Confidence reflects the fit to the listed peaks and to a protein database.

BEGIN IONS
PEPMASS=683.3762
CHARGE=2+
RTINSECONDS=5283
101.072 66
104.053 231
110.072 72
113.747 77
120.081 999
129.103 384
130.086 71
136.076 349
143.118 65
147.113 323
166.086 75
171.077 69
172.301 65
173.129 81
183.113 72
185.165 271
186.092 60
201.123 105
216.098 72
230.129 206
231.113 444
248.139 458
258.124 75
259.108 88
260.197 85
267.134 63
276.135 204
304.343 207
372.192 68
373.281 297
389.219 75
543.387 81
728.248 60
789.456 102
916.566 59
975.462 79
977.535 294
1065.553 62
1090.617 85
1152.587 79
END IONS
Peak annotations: 147.113 (y1 +K) | 260.197 (y2 +L) | 373.281 (y3 +L) | 543.387 (y5 +AV) | 789.456 (y7 +MD) | 977.535 (y9 +ST) | 1090.617 (y10 +L) | 276.135 (b2 +QF) | 389.219 (b3 +L) | 129.103 (y1-18) | 130.086 (y1-17) | 258.124 (b2-18) | 259.108 (b2-17) | 372.192 (b3-17) | 975.462 (b9-18) | 101.072 (a1) | 248.139 (a2) | 173.129 (int. LS-28) | 183.113 (int. LS-18) | 201.123 (int. LS) | 104.053 (imm. M) | 120.081 (imm. F)
Interpretation: QFLSTMDAVLLK 0.99
Modifications: none; Chemical formula: C62H104N14O18S; Calculated monoisotopic mass: 1364.7374 Da; Error: +0.3 ppm; Backbone bonds with an ion: 7 of 11; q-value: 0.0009; Observed mass: 1364.738 Da; Order not fixed by the main ion series: Q1-F2, S4-T5, M6-D7, A8-V9

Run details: The digesting enzyme was trypsin. The measurements were made on Q Exactive.